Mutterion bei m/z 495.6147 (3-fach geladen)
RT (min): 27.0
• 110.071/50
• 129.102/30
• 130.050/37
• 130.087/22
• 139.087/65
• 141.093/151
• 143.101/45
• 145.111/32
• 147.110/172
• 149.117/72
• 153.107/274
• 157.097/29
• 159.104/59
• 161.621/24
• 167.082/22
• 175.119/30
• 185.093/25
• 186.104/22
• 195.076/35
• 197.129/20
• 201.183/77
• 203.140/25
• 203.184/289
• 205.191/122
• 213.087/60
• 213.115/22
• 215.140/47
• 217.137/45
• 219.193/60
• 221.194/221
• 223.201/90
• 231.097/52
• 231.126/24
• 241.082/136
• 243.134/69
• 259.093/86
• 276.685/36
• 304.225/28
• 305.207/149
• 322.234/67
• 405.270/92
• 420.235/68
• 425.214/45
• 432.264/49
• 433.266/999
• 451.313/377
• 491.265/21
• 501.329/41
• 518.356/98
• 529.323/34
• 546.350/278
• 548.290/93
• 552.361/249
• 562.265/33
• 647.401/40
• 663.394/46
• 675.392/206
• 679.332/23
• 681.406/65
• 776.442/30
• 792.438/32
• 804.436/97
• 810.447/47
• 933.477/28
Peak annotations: 451.313 y1+ | 552.361 y2+ | 276.685 y2++ | 681.406 y3+ | 810.447 y4+ | 433.266 b1+ | 546.350 b2+ | 675.392 b3+ | 804.436 b4+ | 933.477 b5+ | 663.394 y3-H2O+ | 792.438 y4-H2O+ | 529.323 b2-NH3+ | 405.270 a1+ | 518.356 a2+ | 647.401 a3+ | 776.442 a4+ | 213.087 int ET-H2O | 215.140 int LE-CO | 231.097 int ET | 241.082 int EE-H2O | 243.134 int LE | 259.093 int EE
ID: [iTRAQ8plex]-QLEEETK[iTRAQ8plex] [99%]
Mods: an iTRAQ 8-plex tag on the N-terminus and an iTRAQ 8-plex tag on K7
Molecular formula: C50[13C]14H109N15[15N]2O22
Calculated monoisotopic mass: 1483.8343 Da
Error: -8.1 ppm
Explained intensity: 53%
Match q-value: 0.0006
Order taken from the database: none

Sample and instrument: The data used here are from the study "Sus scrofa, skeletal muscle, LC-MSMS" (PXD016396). Derived from Sus scrofa domesticus. Experimental condition: run type: fraction series; strain: Duroc x Landrace x Large White crossbred; material: longissimus dorsi skeletal muscle; multiplexed diets: control (1.31% lysine), lysine deficiency (0.83% lysine), lysine rescue, pooled reference; fraction: 14. Protease used: trypsin. Tandem mass spectra were obtained on Orbitrap Fusion by means of HCD fragmentation.